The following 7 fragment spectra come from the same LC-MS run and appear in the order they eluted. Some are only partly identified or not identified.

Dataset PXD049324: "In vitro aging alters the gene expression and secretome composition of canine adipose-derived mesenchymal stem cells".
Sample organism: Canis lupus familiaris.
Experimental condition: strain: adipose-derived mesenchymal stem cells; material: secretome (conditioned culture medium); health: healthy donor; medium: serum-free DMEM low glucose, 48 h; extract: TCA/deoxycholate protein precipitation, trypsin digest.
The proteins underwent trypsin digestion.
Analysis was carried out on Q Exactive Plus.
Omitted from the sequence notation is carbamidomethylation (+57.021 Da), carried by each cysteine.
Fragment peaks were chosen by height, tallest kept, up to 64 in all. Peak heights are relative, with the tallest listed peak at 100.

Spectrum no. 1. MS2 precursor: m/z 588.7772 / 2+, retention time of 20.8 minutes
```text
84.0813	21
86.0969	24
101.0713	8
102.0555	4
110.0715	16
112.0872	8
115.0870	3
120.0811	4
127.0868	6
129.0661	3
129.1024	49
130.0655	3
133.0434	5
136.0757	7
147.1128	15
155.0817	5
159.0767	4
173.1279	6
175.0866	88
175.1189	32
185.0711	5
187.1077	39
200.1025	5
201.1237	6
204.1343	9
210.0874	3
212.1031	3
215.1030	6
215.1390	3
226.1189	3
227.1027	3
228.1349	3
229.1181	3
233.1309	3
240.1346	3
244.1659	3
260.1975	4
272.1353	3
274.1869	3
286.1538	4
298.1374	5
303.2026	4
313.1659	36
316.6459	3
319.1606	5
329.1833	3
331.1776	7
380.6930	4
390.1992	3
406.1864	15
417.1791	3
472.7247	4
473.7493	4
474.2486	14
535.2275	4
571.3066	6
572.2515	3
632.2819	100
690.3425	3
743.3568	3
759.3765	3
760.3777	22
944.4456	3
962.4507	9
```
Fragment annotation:
175.1189: y1
406.1864: y3
535.2275: y4
632.2819: y5
316.6459: y5 2+
760.3777: y6
380.6930: y6 2+
962.4507: y7
215.1030: b2
417.1791: b3
743.3568: y6-NH3
944.4456: y7-H2O
472.7247: y7-H2O 2+
187.1077: a2
298.1374: int PEA
84.0813: imm(K-NH3)
102.0555: imm(E)
112.0872: imm(R-NH3)
133.0434: imm(C(cam))
Putative IDs:
#1 DVW(ox)KPEACR (fairly confident)
Modifications: oxidation on W3
Intensity explained: 42%
Residues the ladder does not order: D1-V2, A7-C8

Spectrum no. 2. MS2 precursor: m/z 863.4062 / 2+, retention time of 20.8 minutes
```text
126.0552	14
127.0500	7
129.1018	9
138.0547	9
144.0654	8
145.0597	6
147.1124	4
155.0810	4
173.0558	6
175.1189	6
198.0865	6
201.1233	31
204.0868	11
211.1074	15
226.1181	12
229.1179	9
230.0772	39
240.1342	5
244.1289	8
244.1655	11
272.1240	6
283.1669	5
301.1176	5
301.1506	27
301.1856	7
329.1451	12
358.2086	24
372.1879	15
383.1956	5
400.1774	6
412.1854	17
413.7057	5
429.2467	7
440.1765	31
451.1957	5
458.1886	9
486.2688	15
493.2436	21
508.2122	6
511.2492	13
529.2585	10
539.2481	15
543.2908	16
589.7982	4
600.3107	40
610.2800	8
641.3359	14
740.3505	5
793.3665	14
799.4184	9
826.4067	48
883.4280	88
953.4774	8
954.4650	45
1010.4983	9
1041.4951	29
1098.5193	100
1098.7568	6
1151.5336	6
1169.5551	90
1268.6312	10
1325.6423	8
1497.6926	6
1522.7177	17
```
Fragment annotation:
147.1124: y1
244.1655: y2
301.1856: y3
358.2086: y4
429.2467: y5
486.2688: y6
543.2908: y7
600.3107: y8
826.4067: y10
413.7057: y10 2+
883.4280: y11
954.4650: y12
1041.4951: y13
1098.5193: y14
1169.5551: y15
1268.6312: y16
1325.6423: y17
1497.6926: y19
229.1179: b2
458.1886: b5
129.1018: y1-H2O
740.3505: y19-H2O 2+
211.1074: b2-H2O
440.1765: b5-H2O
539.2481: b6-H2O
610.2800: b7-H2O
201.1233: a2
127.0500: int GS-H2O
145.0597: int GS
155.0810: int GP
173.0558: int GN(deam)
226.1181: int AGP
230.0772: int GN(deam)G
272.1240: int VGN(deam)
329.1451: int VGN(deam)G
Putative IDs:
#1 EVGN(deam)GVAGSAGPEGGGAGGPK (fairly confident)
Modifications: deamidation on N4
Intensity explained: 73%
Residues the ladder does not order: E1-V2, G3-N4, P12-E13

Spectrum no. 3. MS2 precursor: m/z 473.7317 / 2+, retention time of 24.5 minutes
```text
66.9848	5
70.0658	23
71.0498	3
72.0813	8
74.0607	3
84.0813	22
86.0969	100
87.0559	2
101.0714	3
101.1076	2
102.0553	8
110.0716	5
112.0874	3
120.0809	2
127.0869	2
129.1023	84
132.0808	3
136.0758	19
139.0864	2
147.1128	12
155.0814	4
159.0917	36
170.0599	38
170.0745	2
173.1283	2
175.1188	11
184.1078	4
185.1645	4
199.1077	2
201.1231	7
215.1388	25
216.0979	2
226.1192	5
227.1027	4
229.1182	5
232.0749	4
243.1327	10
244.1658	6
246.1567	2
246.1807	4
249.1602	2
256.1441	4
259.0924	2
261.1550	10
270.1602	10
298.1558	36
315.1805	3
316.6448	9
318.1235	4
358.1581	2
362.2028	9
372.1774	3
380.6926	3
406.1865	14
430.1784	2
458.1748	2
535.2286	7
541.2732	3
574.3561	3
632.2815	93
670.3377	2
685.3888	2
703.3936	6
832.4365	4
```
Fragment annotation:
175.1188: y1
406.1865: y3
535.2286: y4
632.2815: y5
316.6448: y5 2+
380.6926: y6 2+
315.1805: b2
541.2732: b4
318.1235: y2-NH3
372.1774: y6-NH3 2+
298.1558: b2-NH3
70.0658: imm(P)
84.0813: imm(K-NH3)
101.1076: imm(K)
102.0553: imm(E)
112.0874: imm(R-NH3)
159.0917: imm(W)
Putative IDs:
#1 WKPEACR (fairly confident)
Modifications: only the fixed ones
Intensity explained: 39%
Termini: one end was not made by the enzyme
Residues the ladder does not order: A5-C6

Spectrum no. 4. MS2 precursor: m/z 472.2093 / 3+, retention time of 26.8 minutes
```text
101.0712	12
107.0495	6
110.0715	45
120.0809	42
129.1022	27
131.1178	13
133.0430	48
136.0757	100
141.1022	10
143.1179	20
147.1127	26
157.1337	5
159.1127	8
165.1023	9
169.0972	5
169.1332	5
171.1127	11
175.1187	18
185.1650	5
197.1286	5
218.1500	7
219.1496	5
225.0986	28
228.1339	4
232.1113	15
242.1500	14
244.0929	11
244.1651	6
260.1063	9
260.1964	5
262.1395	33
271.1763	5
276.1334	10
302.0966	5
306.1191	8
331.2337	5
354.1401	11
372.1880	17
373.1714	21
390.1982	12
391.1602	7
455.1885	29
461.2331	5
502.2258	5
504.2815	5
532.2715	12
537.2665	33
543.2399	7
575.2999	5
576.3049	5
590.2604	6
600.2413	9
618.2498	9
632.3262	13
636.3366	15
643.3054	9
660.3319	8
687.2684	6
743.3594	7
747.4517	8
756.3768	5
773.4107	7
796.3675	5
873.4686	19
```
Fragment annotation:
147.1127: y1
262.1395: y2
390.1982: y3
537.2665: y4
636.3366: y5
796.3675: y6
225.0986: b2
354.1401: b3
455.1885: b4
618.2498: b5
129.1022: y1-H2O
372.1880: y3-H2O
373.1714: y3-NH3
600.2413: b5-H2O
590.2604: a5
232.1113: int CV-CO
244.0929: int QD
260.1063: int CV
276.1334: int FQ
391.1602: int FQD
101.0712: imm(Q)
110.0715: imm(H)
120.0809: imm(F)
133.0430: imm(C(cam))
136.0757: imm(Y)
Putative IDs:
#1 HSETYCVFQDK via the M+1 peak (confident)
Modifications: only the fixed ones
Intensity explained: 65%
Organism: Canis lupus
Residues the ladder does not order: H1-S2

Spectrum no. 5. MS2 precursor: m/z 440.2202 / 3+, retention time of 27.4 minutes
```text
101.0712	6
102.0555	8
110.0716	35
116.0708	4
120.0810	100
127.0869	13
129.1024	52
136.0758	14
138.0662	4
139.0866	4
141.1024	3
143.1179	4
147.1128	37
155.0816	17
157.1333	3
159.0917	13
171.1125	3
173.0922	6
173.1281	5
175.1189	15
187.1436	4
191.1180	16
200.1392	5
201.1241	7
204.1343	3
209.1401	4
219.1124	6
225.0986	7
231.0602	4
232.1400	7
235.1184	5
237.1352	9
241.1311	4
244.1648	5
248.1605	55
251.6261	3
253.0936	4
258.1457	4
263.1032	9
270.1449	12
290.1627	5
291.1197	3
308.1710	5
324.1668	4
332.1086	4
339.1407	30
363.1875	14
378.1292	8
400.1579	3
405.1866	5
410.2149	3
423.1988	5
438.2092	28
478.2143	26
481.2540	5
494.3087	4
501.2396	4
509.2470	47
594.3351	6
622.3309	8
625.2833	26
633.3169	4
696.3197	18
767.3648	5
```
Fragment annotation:
147.1128: y1
248.1605: y2
363.1875: y3
478.2143: y4
625.2833: y5
696.3197: y6
339.1407: b3
438.2092: b4
509.2470: b5
622.3309: b6
129.1024: y1-H2O
116.0708: y2-NH3 2+
173.0922: y3-H2O 2+
481.2540: y9-H2O 2+
410.2149: a4
594.3351: a6
143.1179: int VA-CO
171.1125: int VA
191.1180: int AF-CO
209.1401: int HV-CO
219.1124: int AF
225.0986: int SH
231.0602: int DD
237.1352: int HV
263.1032: int FD
308.1710: int HVA
324.1668: int SHV
332.1086: int DDT
378.1292: int FDD
110.0716: imm(H)
120.0810: imm(F)
Putative IDs:
#1 NSHVAIAFDDTK via the M+1 peak (confident)
Modifications: none
Intensity explained: 74%
Residues the ladder does not order: N1-H3

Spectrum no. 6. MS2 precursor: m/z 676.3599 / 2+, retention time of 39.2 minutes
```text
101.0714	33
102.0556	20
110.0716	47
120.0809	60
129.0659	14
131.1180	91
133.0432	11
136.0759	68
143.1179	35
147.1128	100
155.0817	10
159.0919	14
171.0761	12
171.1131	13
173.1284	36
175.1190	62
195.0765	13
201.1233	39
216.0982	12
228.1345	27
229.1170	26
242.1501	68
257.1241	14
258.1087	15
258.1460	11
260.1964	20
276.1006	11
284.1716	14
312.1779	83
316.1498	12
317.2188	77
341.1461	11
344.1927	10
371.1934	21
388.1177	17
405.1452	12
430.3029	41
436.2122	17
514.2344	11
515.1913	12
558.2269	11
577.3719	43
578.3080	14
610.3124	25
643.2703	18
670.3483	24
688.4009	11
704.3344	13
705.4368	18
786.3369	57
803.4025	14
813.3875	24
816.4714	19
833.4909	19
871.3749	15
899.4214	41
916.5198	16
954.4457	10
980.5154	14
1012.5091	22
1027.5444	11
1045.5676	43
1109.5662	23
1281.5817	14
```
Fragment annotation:
147.1128: y1
260.1964: y2
317.2188: y3
430.3029: y4
577.3719: y5
705.4368: y6
833.4909: y7
980.5154: y8
1109.5662: y9
242.1501: b2
371.1934: b3
688.4009: y6-NH3
916.5198: y8-CH4SO
1045.5676: y9-CH4SO
610.3124: y10-H2O 2+
405.1452: int QEM(ox)
101.0714: imm(Q)
102.0556: imm(E)
120.0809: imm(F)
Putative IDs:
#1 IQEM(ox)QQFLGLK via the M+1 peak (confident)
Modifications: oxidation on M4
Intensity explained: 38%
Organism: Canis lupus
Residues the ladder does not order: I1-Q2

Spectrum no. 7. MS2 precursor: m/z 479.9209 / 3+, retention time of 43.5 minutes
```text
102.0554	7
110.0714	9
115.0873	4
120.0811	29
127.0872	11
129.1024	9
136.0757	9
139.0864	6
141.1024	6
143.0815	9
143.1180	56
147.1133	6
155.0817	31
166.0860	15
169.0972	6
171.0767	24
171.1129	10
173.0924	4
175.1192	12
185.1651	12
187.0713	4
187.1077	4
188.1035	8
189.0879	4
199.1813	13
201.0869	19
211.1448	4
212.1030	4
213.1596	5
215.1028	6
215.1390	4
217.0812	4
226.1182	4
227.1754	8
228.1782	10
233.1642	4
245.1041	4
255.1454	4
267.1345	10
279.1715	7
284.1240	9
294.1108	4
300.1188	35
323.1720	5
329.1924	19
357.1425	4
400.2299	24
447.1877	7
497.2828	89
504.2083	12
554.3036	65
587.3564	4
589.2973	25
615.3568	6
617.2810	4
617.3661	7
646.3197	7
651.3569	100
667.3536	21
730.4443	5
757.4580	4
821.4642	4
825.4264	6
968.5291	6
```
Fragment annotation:
175.1192: y1
329.1924: y3
400.2299: y4
497.2828: y5
554.3036: y6
651.3569: y7
821.4642: y9
968.5291: y10
171.1129: b2
255.1454: y2-NH3
323.1720: b4-H2O
143.1180: a2
127.0872: int PG-CO
141.1024: int PA-CO
143.0815: int P(ox)G-CO
155.0817: int PG
169.0972: int PA
171.0767: int P(ox)G
187.0713: int GE
211.1448: int LP
226.1182: int GPA
300.1188: int P(ox)GE
447.1877: int P(ox)GEF
504.2083: int P(ox)GEFG
102.0554: imm(E)
120.0811: imm(F)
Putative IDs:
#1 GLP(ox)GEFGLPGPAGPR (leaning)